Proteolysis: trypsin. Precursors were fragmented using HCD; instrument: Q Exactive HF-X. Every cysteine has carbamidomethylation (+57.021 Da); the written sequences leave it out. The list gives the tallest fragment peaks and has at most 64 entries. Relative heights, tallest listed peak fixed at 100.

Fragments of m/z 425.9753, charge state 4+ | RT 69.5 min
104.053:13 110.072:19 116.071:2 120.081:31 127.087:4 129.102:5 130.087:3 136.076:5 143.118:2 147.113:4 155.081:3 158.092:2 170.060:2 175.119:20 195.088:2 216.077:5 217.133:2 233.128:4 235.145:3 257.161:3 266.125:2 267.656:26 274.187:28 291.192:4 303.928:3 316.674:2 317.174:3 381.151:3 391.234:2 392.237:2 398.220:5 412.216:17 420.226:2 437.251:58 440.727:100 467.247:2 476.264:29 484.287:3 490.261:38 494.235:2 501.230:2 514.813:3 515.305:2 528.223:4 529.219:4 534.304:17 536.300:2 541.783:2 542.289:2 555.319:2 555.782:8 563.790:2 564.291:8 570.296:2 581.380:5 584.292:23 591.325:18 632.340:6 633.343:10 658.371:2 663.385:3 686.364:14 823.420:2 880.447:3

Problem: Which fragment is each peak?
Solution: 175.119 y1 +R | 274.187 y2 +V | 437.251 y3 +Y | 534.304 y4 +P | 267.656 y4^2+ | 591.325 y5 +G | 484.287 b4 | 686.364 b6 +AM | 823.420 b7 +H | 412.216 b7^2+ | 880.447 b8 +G | 440.727 b8^2+ | 490.261 b9^2+ +V | 555.782 b10^2+ +M | 584.292 b11^2+ +G | 158.092 y1-NH3 | 257.161 y2-NH3 | 420.226 y3-NH3 | 127.087 b2-NH3^2+ | 658.371 a6 | 155.081 GP internal | 195.088 HG internal | 104.053 imm M | 110.072 imm H | 136.076 imm Y

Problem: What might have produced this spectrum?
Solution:
* IRVDAMHGVMGPYVR | high

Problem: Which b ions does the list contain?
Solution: b4, b6, b7, b8, b9, b10 and b11.

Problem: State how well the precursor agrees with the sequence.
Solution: With a calculated m/z of 425.9735, the error comes to +4.1 ppm.

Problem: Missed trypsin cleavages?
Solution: Missed after R2; count 1.

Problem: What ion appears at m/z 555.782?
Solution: Identity of m/z 555.782: b10^2+ - the first 10 residues (IRVDAMHGVM), charge 2+.